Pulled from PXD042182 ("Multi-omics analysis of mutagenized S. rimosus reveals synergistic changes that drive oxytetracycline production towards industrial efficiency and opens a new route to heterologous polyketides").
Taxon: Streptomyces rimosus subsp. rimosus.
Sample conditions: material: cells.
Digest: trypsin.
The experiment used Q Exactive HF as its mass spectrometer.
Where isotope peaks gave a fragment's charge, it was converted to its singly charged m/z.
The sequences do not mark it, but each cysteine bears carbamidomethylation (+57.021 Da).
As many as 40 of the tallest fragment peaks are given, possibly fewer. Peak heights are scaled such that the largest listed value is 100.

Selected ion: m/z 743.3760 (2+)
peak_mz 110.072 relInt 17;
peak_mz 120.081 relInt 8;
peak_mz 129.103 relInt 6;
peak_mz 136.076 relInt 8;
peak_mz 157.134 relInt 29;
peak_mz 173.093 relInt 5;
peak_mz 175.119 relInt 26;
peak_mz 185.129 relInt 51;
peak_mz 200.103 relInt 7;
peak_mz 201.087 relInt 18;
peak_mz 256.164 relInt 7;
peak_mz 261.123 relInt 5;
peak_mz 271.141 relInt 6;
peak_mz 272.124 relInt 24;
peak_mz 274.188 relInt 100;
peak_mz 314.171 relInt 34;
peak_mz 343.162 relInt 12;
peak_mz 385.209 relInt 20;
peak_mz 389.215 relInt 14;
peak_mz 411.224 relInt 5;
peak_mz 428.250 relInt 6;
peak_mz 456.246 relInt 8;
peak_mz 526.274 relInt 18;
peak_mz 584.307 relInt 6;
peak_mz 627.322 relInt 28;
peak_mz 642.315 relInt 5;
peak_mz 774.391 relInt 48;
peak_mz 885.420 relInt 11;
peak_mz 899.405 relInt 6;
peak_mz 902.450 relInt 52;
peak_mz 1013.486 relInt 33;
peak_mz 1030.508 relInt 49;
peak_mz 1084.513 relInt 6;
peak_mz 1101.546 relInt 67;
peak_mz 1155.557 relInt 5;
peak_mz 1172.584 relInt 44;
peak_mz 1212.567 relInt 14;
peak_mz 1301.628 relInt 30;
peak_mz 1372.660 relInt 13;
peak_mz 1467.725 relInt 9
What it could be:
- LAEAAQQFTHDVR	very high, 99%
PTMs: none
Precursor mass error: +0.2 ppm
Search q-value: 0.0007
Source protein: Aconitate hydratase (acnA, A0ABY3YWV9)
Organism: Streptomyces rimosus
Residues whose order the peaks leave open: none
Annotated peaks: 110.072 Imm-H, 120.081 Imm-F, 157.134 a2, 173.093 int(AE-CO), 175.119 y1, 185.129 b2, 200.103 int(AQ), 201.087 int(AE), 271.141 int(AAQ), 272.124 int(AEA), 274.188 y2, 314.171 b3, 343.162 int(AEAA), 385.209 b4, 389.215 y3, 428.250 a5, 456.246 b5, 526.274 y4, 584.307 b6, 627.322 y5, 642.315 y11-H2O²⁺, 774.391 y6, 885.420 y7-NH3, 902.450 y7, 1013.486 y8-NH3, 1030.508 y8, 1084.513 y9-NH3, 1101.546 y9, 1155.557 y10-NH3, 1172.584 y10, 1212.567 b11, 1301.628 y11, 1372.660 y12